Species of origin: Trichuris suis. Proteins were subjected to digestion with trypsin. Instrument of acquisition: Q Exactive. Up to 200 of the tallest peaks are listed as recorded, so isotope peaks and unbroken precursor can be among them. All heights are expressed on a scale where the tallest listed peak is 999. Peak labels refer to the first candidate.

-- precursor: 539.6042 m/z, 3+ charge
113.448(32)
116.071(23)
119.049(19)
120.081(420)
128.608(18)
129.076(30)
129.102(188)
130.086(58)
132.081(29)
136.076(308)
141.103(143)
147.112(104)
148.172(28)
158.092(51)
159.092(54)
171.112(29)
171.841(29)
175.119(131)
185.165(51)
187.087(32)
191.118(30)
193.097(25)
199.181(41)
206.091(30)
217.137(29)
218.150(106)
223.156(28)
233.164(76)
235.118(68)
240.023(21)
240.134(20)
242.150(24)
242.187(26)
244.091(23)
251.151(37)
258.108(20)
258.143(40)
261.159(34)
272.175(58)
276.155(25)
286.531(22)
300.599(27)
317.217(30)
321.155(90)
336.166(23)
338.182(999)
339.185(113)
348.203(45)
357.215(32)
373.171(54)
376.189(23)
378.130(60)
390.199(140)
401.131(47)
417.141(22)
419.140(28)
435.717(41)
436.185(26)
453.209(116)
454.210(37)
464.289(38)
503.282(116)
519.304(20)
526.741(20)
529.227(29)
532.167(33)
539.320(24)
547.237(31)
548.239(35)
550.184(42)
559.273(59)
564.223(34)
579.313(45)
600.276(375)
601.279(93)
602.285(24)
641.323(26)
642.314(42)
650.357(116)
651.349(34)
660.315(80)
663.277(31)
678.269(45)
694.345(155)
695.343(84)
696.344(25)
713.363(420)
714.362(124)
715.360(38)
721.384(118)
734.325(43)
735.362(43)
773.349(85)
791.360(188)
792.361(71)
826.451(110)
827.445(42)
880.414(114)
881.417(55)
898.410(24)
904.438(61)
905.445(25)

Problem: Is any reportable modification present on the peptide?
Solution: No reportable modification.

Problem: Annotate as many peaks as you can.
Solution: 175.119 y1 | 338.182 y2 | 453.209 y3 | 600.276 y4 | 713.363 y5 | 826.451 y6 | 242.187 b2 | 357.215 b3 | 559.273 b5 | 660.315 b6 | 791.360 b7 | 904.438 b8 | 158.092 y1-NH3 | 321.155 y2-NH3 | 436.185 y3-NH3 | 642.314 b6-H2O | 773.349 b7-H2O | 233.164 LF-CO internal | 261.159 LF internal | 376.189 LFD internal | 419.140 DSDT internal | 120.081 imm. F | 136.076 imm. Y | 339.185 y2 13C | 454.210 y3 13C | 601.279 y4 13C | 602.285 y4 13C2 | 714.362 y5 13C | 715.360 y5 13C2 | 792.361 b7 13C | 905.445 b8 13C

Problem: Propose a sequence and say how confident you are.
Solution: IKDSDTMILFDYR
How sure: 99%
Probable second peptide in the scan: VLQERLWDDFVAK, 3+, precursor 540.29. Ions: 147.112 y1 | 218.150 y2 | 317.217 y3 | 464.289 y4 | 579.313 y5 | 694.345 y6 | 880.414 y7